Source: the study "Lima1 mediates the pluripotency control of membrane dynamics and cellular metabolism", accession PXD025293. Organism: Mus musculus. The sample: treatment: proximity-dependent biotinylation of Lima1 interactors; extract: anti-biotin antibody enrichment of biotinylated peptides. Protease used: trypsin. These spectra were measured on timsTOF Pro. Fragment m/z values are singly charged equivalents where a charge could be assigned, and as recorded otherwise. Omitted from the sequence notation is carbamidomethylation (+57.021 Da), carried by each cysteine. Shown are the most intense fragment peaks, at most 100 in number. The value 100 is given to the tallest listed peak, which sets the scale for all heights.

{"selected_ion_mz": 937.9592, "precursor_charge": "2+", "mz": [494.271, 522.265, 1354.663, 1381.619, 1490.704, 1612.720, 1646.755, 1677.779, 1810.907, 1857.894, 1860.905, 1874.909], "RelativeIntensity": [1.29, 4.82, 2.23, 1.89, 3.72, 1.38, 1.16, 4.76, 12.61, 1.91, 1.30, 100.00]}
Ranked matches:
1. LAEAHPDCLM(+15.99)LNFTVK (60%)
2. something else (40%)
Precursor neutral mass: 1873.904 Da
Peak assignments: 1490.704 (y12); 522.265 (b5); 1381.619 (b12); 1612.720 (b14-17); 494.271 (a5); 1874.909 (p)